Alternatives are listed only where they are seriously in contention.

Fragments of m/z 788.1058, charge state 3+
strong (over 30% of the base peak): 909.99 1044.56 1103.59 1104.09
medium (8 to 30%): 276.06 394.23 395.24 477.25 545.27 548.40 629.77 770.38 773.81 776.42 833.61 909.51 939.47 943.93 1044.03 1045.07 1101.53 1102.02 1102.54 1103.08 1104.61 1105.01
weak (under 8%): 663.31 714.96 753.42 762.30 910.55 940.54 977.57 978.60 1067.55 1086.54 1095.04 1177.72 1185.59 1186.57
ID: (+304.21)-GDWLYFVTVK(+304.21)PGDTR, probability 99%
Modified residues: a TMTpro tag on the N-terminus and a TMTpro tag on K10 | Theoretical neutral mass: 2361.2978 Da | Cleavages seen: 10 of 14 | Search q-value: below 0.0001 | Taxon: Streptomyces formicae | Precursor neutral mass: 2361.296 Da | Order not fixed by the main ion series: G1-D2, T8-V9, P11-D13
Peak labels:
  276.06 y2+
  545.27 y5+
  977.57 y6+
  1177.72 y8+
  943.93 y13++
  477.25 b2+
  663.31 b3+
  776.42 b4+
  939.47 b5+
  1086.54 b6+
  1185.59 b7+
  909.99 b10++
  1044.56 b13++
  1095.04 b14++
  629.77 y9-H2O++ or y13+++
  940.54 b5+ iso1
  1186.57 b7+ iso1

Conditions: The sample analysed here came from Streptomyces formicae. enzyme=trypsin. The measurements used Orbitrap Eclipse as the mass spectrometer and CID for fragmentation. The fragment scans are low resolution (about ±0.5 m/z).